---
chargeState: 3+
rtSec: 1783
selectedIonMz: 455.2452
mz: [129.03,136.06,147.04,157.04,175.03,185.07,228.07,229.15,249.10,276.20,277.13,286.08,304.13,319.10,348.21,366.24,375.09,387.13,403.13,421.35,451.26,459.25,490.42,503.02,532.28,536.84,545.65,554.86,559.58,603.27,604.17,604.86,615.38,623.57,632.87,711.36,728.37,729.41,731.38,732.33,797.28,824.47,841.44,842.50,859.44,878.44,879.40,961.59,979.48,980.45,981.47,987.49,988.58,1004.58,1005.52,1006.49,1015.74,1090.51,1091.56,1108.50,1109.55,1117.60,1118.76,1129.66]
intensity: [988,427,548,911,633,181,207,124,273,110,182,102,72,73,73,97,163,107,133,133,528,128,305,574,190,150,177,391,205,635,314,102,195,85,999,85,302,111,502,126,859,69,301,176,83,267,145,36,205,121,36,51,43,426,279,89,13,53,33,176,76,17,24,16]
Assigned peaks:
175.03  y1 +R
304.13  y2 +E
403.13  y3 +V
532.28  y4 +E
603.27  y5 +A
731.38  y6 +K
366.24  y6++
878.44  y7 +F
979.48  y8 +T
490.42  y8++
1108.50  y9 +E
554.86  y9++
632.87  y11++ +GV
157.04  b2 +VG
961.59  b9
286.08  y2-H2O
1090.51  y9-H2O
129.03  a2
228.07  a3
604.17  y5 isotope
732.33  y6 isotope
879.40  y7 isotope
980.45  y8 isotope
1091.56  y9-H2O isotope
1109.55  y9 isotope
Peptide: VGVETFKAEVER
Reliability: 99%
Elemental formula: C60H98N16O20
Calculated monoisotopic mass: 1362.7143 Da
Explained intensity: 51%
Backbone bonds with an ion: 11 of 11
Order not shown by the fragments: none

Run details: Proteins were cut into peptides with trypsin. Precursors were fragmented using HCD; instrument: Orbitrap Fusion. Fragment m/z values are accurate only to about 0.5.